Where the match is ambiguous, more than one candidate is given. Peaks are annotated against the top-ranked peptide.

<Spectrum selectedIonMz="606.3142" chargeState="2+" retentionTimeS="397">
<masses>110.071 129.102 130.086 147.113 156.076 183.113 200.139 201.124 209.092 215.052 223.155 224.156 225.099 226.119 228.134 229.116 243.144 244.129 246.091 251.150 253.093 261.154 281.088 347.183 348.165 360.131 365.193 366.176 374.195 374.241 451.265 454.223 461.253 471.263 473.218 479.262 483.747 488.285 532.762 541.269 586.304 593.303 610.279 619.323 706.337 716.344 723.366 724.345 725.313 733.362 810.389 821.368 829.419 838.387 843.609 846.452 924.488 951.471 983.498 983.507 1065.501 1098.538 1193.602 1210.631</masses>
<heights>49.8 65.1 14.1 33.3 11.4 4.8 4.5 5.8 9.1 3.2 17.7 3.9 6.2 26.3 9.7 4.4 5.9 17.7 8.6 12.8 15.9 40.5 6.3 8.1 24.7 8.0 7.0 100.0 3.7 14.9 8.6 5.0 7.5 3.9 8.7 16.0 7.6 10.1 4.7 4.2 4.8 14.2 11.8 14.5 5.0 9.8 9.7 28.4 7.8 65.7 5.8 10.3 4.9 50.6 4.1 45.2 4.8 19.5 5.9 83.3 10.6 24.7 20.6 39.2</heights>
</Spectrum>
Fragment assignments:
147.113: y1
261.154: y2
374.241: y3
488.285: y4
619.323: y5
733.362: y6
846.452: y7
983.507: y8
1098.538: y9
229.116: b2
366.176: b3
479.262: b4
593.303: b5
724.345: b6
838.387: b7
951.471: b8
1065.501: b9
129.102: y1-18
130.086: y1-17
243.144: y2-18
244.129: y2-17
716.344: y6-17
829.419: y7-17
483.747: y8-17^2
348.165: b3-18
461.253: b4-18
706.337: b6-18
821.368: b7-17
201.124: a2
451.265: a4
810.389: a7
200.139: internal IN-28
223.155: internal HI-28
225.099: internal DH-28
228.134: internal IN
246.091: internal NM
251.150: internal HI
253.093: internal DH
360.131: internal NMN
365.193: internal HIN
473.218: internal INMN
110.071: imm H
Proposed sequence: LDHINMNLNK
Posterior probability: 0.80
Alternative assignments: LDHINMNINK [0.20]
The I/L forms fit the peaks equally well.
Observed mass: 1210.614 Da

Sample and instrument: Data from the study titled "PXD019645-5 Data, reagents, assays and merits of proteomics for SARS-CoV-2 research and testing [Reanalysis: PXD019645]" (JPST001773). Protein digestion was performed with trypsin. MS used: Orbitrap Fusion Lumos.